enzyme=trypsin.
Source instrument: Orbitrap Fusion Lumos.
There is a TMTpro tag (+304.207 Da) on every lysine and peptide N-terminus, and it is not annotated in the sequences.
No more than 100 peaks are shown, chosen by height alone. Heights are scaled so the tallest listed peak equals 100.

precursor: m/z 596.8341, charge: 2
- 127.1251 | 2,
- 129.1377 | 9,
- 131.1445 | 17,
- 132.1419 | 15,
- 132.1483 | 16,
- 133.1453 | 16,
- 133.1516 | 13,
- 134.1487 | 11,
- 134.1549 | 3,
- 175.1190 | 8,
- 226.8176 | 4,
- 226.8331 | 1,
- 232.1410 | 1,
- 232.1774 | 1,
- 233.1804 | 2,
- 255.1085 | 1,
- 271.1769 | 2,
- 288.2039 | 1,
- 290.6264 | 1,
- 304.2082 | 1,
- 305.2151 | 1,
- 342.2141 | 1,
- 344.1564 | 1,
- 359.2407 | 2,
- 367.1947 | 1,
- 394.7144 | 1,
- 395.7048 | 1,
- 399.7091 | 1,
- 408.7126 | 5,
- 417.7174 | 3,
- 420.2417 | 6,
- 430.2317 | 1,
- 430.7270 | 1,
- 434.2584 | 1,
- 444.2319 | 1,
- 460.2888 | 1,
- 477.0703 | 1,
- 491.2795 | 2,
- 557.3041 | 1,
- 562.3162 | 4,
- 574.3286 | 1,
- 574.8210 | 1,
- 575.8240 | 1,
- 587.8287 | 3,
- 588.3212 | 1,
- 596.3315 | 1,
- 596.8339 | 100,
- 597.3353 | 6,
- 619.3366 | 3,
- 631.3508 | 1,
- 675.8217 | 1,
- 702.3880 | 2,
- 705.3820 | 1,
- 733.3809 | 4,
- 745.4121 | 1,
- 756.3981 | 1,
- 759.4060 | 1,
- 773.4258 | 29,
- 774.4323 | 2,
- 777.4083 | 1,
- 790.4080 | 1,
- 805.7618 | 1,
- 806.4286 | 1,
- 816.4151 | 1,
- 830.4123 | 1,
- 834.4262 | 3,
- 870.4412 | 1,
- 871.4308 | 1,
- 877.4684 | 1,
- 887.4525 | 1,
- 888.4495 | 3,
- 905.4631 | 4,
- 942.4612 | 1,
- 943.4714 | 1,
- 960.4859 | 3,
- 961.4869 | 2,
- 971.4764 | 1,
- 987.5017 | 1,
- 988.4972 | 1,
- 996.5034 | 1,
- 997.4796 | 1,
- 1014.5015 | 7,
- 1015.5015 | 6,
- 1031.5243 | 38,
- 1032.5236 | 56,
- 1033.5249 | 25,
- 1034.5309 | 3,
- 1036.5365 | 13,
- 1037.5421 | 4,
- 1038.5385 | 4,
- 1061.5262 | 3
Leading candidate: DAAGNTALR
Confidence in the match: 0.99
Mods: only the fixed ones
Error: +0.3 ppm
Intensity explained: 60%
Precursor neutral mass: 1191.654 Da
Residues the ladder does not order: none
Annotated peaks: 127.13 is reporter ion; 129.14 is reporter ion; 131.14 is reporter ion; 132.14 is reporter ion; 132.15 is reporter ion; 133.15 is reporter ion; 133.15 is reporter ion; 134.15 is reporter ion; 134.15 is reporter ion; 175.12 is y1; 271.18 is y2-17; 288.20 is y2; 305.22 is tag ion; 342.21 is y3-17; 344.16 is internal-AGNT; 359.24 is y3; 420.24 is b1; 460.29 is y4; 491.28 is b2; 557.30 is y5-17; 562.32 is b3; 574.33 is y5; 587.83 is precursor-18^2; 588.32 is precursor-17^2; 596.83 is precursor^2; 597.34 is precursor^2 iso1; 619.34 is b4; 631.35 is y6; 702.39 is y7; 705.38 is a5; 733.38 is b5; 756.40 is y8-17; 773.43 is y8; 774.43 is y8 iso1; 806.43 is a6; 816.42 is b6-18; 834.43 is b6; 877.47 is a7; 887.45 is b7-18; 888.45 is b7-17; 905.46 is b7